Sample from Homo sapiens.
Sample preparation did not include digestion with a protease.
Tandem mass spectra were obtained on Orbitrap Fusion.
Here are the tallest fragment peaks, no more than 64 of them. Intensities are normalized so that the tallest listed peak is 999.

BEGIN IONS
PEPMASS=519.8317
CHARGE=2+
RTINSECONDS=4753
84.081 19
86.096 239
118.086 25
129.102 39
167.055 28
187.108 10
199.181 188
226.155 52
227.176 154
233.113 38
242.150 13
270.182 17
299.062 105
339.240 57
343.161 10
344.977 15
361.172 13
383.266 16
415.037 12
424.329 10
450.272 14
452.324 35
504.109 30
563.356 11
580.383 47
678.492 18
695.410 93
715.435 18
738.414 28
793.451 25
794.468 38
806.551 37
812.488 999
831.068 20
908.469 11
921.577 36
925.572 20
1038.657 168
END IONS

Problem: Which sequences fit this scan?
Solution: ILPKILQDV, secure, 99%

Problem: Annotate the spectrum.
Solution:
  84.081 imm(K-NH3)
  86.096 imm(L/I)
  118.086 y1
  199.181 a2
  226.155 int. PK
  227.176 b2
  233.113 y2
  242.150 int. LQ
  339.240 int. LPK
  343.161 y3-H2O
  361.172 y3
  424.329 a4
  452.324 b4
  580.383 int. PKILQ
  678.492 b6
  695.410 int. PKILQD
  715.435 y6
  806.551 b7
  812.488 y7
  921.577 b8
  925.572 y8
  1038.657 precursor

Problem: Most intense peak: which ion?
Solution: You are looking at y7 at m/z 812.488, which corresponds to the last 7 residues (PKILQDV), charge 1+.